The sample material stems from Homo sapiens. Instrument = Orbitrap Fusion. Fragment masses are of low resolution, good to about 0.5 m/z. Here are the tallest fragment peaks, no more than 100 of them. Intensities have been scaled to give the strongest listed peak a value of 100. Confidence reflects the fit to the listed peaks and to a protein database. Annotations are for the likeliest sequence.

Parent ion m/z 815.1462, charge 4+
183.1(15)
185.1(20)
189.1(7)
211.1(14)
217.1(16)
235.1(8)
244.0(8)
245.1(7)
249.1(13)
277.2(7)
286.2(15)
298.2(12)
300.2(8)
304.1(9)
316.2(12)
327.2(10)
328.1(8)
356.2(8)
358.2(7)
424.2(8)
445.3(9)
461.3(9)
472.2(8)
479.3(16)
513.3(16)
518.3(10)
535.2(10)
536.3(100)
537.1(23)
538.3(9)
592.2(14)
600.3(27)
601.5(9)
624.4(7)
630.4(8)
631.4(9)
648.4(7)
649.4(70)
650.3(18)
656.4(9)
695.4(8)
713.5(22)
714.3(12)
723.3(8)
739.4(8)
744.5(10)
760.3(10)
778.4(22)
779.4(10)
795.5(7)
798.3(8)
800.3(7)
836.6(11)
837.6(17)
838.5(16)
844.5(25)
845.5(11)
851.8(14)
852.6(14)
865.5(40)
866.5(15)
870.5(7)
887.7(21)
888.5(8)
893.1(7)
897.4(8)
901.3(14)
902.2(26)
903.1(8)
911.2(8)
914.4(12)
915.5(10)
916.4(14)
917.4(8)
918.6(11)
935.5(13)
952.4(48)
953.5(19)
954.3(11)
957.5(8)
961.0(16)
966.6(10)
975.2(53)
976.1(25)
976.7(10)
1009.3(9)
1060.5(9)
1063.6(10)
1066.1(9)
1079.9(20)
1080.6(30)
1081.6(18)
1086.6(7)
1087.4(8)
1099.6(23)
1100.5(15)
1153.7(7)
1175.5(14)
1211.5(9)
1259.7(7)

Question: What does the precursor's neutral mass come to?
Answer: 3256.556 Da, from (m/z − 1.00728) × 4.

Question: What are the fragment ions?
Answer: 185.1 [y1]; 316.2 [y2]; 479.3 [y3]; 536.3 [y4]; 649.4 [y5]; 778.4 [y6]; 865.5 [y7]; 952.4 [y8]; 1099.6 [y9]; 277.2 [b2]; 656.4 [b5]; 916.4 [b7]; 975.2 [b15(2+)]; 1153.7 [b18(2+)]; 298.2 [y2-H2O]; 461.3 [y3-H2O]; 518.3 [y4-H2O]; 631.4 [y5-H2O]; 537.1 [y4 M+1]; 650.3 [y5 M+1]; 779.4 [y6 M+1]; 866.5 [y7 M+1]; 917.4 [b7 M+1]; 953.5 [y8 M+1]; 1100.5 [y9 M+1]

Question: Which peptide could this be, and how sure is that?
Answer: IYK(+8.01)DQMEYMLQNHVFPLFSSELGYMR(+10.01)
Conf.: 99%

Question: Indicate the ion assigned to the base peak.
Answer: What appears at m/z 536.3 is y4, namely the last 4 residues (GYMR), charge 1+.

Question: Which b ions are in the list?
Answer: b2, b5, b7, b15 and b18.

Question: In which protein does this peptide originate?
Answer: Importin-7 (IPO7, O95373), residues 448 to 473.

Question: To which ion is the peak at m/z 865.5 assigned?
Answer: Ion y7 is the peak at m/z 865.5: the last 7 residues (SELGYMR), charge 1+.